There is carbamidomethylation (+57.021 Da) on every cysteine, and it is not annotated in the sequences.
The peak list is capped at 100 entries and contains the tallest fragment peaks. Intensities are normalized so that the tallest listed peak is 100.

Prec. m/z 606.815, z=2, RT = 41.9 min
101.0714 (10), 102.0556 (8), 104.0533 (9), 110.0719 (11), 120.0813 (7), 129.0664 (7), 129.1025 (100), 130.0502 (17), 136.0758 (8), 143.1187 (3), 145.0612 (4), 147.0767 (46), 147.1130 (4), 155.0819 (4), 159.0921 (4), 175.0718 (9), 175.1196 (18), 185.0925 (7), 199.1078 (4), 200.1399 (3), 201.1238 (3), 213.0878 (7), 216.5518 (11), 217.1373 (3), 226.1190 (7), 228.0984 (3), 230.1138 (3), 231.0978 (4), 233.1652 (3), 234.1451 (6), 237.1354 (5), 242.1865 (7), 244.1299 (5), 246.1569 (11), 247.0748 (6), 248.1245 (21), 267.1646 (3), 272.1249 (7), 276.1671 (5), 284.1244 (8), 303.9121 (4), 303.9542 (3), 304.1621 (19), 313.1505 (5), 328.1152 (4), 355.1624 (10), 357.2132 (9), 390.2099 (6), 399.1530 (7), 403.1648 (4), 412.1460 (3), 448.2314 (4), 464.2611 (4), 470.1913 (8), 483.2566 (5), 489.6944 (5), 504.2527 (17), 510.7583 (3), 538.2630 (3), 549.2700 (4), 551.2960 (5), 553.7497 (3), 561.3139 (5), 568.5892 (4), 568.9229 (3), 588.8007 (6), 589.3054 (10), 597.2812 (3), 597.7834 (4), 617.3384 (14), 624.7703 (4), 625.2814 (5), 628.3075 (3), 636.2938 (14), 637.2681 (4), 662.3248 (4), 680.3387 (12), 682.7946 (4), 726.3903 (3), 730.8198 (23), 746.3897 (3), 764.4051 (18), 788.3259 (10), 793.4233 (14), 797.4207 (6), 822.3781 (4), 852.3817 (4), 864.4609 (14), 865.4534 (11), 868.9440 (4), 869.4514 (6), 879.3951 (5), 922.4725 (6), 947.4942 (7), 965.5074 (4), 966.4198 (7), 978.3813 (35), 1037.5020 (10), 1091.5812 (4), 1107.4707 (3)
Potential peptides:
#1 AALAHSEIATTQ	confident
Mods: none
Calculated monoisotopic mass: 1211.6146 Da
Intensity explained: 23%
Protein: Plectin (Plec, Q9QXS1)
Location: 2752-2763
Organism: Mus musculus
Specificity: one end was not made by the enzyme
Fragment ions: 101.0714: Q immonium | 102.0556: E immonium | 110.0719: H immonium | 129.0664: y1-H2O | 130.0502: y1-NH3 | 147.0767: y1 | 230.1138: y2-H2O | 231.0978: y2-NH3 | 248.1245: y2 | 464.2611: b5 | 483.2566: b10 2+ | 551.2960: b6 | 680.3387: b7 | 793.4233: b8 | 864.4609: b9 | 947.4942: b10-H2O | 965.5074: b10

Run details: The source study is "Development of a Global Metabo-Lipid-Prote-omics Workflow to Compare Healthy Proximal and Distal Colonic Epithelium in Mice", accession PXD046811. Species: Mus musculus. The peptides come from proteins digested with trypsin. Fragment spectra were generated by HCD and measured on Q Exactive HF-X.